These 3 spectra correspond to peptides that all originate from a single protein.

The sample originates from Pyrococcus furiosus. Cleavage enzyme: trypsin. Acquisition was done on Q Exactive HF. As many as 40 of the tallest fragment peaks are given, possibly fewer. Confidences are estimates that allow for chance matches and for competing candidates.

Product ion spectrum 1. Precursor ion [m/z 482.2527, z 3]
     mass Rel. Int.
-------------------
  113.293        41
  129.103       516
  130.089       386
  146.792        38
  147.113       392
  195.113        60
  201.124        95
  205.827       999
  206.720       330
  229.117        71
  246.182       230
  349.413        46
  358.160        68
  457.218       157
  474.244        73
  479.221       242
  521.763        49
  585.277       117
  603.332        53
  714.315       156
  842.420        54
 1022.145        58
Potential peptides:
#1 DRANQEKDIEVK [confident]
Peak assignments: 147.113 is y1, 246.182 is y2, 603.332 is y5, 457.218 is b4, 585.277 is b5, 714.315 is b6, 842.420 is b7, 479.221 is b8 2+, 129.103 is y1-H2O, 130.089 is y1-NH3, 201.124 is int(DI-CO), 229.117 is int(DI), 358.160 is int(DIE)

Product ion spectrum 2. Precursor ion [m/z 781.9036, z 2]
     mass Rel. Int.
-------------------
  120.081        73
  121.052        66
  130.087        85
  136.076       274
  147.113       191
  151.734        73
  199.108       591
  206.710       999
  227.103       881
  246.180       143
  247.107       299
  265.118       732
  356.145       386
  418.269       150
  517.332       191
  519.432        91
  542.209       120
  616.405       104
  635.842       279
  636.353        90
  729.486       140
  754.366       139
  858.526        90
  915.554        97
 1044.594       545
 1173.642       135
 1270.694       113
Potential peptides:
#1 EYPEEGELVVATVK [confident]
Peak assignments: 147.113 is y1, 246.180 is y2, 418.269 is y4, 517.332 is y5, 616.405 is y6, 729.486 is y7, 858.526 is y8, 915.554 is y9, 1044.594 is y10, 1173.642 is y11, 1270.694 is y12, 635.842 is y12 2+, 130.087 is y1-NH3, 265.118 is a2, 199.108 is int(PE-CO), 227.103 is int(PE), 356.145 is int(PEE), 542.209 is int(PEEGE), 136.076 is immonium Y

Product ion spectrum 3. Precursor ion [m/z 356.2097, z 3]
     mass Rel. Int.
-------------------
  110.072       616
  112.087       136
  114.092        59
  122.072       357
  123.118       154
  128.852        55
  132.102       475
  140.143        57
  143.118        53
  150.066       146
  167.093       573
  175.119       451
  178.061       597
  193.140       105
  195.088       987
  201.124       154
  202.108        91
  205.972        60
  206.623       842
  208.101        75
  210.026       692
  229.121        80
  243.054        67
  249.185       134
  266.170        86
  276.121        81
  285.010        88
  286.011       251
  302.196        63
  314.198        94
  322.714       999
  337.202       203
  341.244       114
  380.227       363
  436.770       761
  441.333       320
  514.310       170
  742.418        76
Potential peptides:
#1 GHIDLSLRR [confident]
Peak assignments: 175.119 is y1, 266.170 is y4 2+, 322.714 is y5 2+, 380.227 is y6 2+, 436.770 is y7 2+, 337.202 is y8 3+, 195.088 is b2, 314.198 is y2-NH3, 514.310 is y4-NH3, 742.418 is y6-NH3, 167.093 is a2, 201.124 is int(LS), 229.121 is int(ID), 110.072 is immonium H, 112.087 is immonium R-NH3

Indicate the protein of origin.
Translation initiation factor 2 subunit alpha (eif2a, Q8U1R5).

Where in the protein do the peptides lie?
EYPEEGELVVATVK (7-20), GHIDLSLRR (76-84), DRANQEKDIEVK (204-215).

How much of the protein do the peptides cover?
35 out of 275 residues (13%).